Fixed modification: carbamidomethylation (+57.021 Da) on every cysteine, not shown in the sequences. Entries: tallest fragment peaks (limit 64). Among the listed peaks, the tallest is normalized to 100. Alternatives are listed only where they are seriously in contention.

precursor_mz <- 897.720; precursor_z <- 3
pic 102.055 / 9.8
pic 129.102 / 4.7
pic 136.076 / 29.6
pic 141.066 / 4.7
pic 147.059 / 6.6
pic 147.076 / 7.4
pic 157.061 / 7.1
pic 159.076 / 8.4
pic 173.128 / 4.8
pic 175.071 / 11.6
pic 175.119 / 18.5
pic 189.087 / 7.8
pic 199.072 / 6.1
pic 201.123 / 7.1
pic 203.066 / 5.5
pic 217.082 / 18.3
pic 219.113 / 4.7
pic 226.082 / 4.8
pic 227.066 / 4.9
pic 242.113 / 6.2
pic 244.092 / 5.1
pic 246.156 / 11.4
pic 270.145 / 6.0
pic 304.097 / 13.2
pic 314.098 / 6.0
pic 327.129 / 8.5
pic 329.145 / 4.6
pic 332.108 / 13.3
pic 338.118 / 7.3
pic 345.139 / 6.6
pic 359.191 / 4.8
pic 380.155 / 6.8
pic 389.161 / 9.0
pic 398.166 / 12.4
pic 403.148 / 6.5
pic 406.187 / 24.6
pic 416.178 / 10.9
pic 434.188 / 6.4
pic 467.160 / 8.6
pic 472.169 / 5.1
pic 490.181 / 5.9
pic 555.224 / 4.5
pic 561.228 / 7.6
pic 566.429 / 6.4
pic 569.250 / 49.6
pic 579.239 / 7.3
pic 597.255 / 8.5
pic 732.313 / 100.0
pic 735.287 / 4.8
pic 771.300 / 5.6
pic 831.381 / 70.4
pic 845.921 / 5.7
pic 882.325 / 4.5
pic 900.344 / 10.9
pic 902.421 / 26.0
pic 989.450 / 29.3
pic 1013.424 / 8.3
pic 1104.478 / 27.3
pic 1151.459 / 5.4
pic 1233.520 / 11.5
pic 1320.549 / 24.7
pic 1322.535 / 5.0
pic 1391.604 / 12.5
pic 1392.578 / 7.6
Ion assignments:
  175.119 y1 +R
  246.156 y2 +A
  406.187 y3 +C
  569.250 y4 +Y
  732.313 y5 +Y
  831.381 y6 +V
  902.421 y7 +A
  989.450 y8 +S
  1104.478 y9 +D
  1233.520 y10 +E
  1320.549 y11 +S
  175.071 b2 +SS
  434.188 b5 +SAT
  597.255 b6 +Y
  389.161 y3-NH3
  157.061 b2-H2O
  244.092 b3-H2O
  416.178 b5-H2O
  579.239 b6-H2O
  147.076 a2
  141.066 internal-SA-H2O
  159.076 internal-SA
  173.128 internal-LS-CO
  189.087 internal-ST
  199.072 internal-SE-H2O
  201.123 internal-LS
  203.066 internal-DS
  217.082 internal-SE
  314.098 internal-SED-H2O
  332.108 internal-SED
  403.148 internal-EDSA
  102.055 imm(E)
  136.076 imm(Y)
Best hit: SSSATYM(+15.99)QLSTPTSEDSAVYYCAR [0.99]
Mods: oxidation on M7 | Theoretical neutral mass: 2690.1476 Da | Matched intensity: 74% | Order taken from the database: S3-T5, M7-T13

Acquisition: Enzyme: trypsin. Fragmentation by HCD; spectra measured on Q Exactive HF.